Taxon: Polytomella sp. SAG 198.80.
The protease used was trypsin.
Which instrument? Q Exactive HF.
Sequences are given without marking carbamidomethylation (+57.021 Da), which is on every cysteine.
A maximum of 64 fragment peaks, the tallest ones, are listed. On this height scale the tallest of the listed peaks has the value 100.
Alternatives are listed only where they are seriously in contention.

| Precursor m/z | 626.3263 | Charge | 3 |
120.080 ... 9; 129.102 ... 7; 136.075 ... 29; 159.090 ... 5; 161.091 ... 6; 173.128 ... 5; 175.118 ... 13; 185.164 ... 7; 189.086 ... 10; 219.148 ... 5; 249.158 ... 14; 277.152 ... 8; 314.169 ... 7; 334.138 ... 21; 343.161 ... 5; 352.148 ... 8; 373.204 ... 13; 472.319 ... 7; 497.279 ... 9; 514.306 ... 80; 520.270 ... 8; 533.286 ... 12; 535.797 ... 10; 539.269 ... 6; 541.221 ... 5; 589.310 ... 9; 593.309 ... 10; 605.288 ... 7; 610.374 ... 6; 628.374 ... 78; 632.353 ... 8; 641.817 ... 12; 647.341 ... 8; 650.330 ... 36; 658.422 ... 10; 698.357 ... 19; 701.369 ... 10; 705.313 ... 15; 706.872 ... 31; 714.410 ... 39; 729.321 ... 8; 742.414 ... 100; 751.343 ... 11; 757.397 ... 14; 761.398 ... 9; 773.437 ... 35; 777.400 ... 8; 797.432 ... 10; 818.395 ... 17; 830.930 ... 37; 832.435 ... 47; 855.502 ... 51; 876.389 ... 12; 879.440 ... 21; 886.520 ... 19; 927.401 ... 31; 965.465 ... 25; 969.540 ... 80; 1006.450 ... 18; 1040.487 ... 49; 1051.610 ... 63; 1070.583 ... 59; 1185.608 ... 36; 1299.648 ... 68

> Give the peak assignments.
175.118 = y1+ +R, 514.306 = y4+ +PNK, 742.414 = y6+ +DL, 855.502 = y7+ +L, 969.540 = y8+ +N, 1070.583 = y9+ +T, 535.797 = y9++, 1185.608 = y10+ +D, 593.309 = y10++, 1299.648 = y11+ +N, 650.330 = y11++, 706.872 = y12++ +L, 189.086 = b2+ +TS, 352.148 = b3+ +Y, 497.279 = y4-NH3+, 641.817 = y11-NH3++, 698.357 = y12-NH3++, 334.138 = b3-H2O+, 161.091 = a2+, 249.158 = int YL-CO, 277.152 = int YL, 136.075 = immonium Y

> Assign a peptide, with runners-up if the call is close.
TSYLLNDTNLDLPNKR
Reliability: near certain